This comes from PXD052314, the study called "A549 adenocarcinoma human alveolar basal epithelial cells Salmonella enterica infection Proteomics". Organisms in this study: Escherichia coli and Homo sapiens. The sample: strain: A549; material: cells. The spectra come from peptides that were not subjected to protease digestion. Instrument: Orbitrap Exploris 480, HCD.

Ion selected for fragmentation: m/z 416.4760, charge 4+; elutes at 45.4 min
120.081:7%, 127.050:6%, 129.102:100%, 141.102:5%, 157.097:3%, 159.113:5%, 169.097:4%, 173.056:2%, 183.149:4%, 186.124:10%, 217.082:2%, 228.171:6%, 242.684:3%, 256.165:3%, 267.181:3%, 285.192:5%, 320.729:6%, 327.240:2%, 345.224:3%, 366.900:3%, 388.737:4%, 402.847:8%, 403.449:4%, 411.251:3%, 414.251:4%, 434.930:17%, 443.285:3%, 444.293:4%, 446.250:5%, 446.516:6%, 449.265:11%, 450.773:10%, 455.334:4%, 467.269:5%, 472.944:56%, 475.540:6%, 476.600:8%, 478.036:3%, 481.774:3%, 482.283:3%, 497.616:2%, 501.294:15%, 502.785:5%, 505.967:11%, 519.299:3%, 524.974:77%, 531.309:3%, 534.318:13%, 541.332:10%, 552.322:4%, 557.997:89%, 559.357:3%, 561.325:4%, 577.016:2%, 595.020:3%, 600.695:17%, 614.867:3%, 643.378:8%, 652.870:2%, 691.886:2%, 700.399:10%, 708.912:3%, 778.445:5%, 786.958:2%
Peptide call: GDSVDKVADGFKVVAR - highly likely, 90%
Elemental formula: C72H119N21O24
Calculated mass: 1661.8737 Da
Mass error: +0.7 ppm
Bonds covered: 6 of 15
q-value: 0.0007
Protein match: GMP synthase [glutamine-hydrolyzing] (GMPS, P49915)
Protein's organism: Homo sapiens
Order taken from the database: G1-D2, S3-V4, D5-K6, A8-K12, V14-R16
Peak annotations: imm F 120.081, b2 173.056, y3 345.224, y4 444.293, y9(2+) 481.774, y14(3+) 497.616, y10(2+) 531.309, y12(2+) 652.870